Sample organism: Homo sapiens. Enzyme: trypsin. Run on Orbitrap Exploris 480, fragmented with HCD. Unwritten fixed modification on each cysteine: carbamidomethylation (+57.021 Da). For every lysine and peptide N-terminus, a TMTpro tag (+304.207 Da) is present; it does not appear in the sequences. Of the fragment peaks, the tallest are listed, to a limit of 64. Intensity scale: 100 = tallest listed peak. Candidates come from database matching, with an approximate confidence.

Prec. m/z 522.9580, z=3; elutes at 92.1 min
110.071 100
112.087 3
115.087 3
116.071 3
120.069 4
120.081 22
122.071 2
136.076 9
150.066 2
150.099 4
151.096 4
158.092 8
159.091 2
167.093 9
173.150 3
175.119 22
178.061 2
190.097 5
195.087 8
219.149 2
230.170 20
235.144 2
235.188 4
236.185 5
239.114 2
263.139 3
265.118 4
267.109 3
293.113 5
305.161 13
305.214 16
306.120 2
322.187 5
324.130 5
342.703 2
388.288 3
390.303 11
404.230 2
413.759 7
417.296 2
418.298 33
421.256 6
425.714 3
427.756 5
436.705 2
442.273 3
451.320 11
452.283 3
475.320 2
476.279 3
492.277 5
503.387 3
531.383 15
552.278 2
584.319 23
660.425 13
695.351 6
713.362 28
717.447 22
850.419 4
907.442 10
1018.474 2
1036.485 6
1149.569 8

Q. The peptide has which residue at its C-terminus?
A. Arginine, symbol R.

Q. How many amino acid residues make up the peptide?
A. 10 residues.

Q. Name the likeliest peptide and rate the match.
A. LLEGHEYVFR
Chance of being right: 0.99

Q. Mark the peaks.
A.
175.119 y1
322.187 y2
421.256 y3
584.319 y4
713.362 y5
850.419 y6
425.714 y6^2
907.442 y7
1036.485 y8
1149.569 y9
418.298 b1
531.383 b2
660.425 b3
717.447 b4
427.756 b5^2
492.277 b6^2
158.092 y1-NH3
305.161 y2-NH3
404.230 y3-NH3
695.351 y5-H2O
1018.474 y8-H2O
390.303 a1
503.387 a2
167.093 internal-GH-CO
195.087 internal-GH
235.144 internal-YV-CO
239.114 internal-HE-CO
263.139 internal-YV
265.118 internal-EY-CO
267.109 internal-HE
293.113 internal-EY
306.120 internal-EGH-H2O
324.130 internal-EGH
110.071 Imm-H
112.087 Imm-R-NH3
120.081 Imm-F
136.076 Imm-Y
305.214 cleaved tag

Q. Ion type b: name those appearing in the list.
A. b1, b2, b3, b4, b5 and b6.

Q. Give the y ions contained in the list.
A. y1, y2, y3, y4, y5, y6, y7, y8 and y9.

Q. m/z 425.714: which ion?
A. That's y6^2 at m/z 425.714, in other words the last 6 residues (HEYVFR), charge 2+.

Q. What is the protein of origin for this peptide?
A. Titin (TTN, Q8WZ42), residues 17208 to 17217.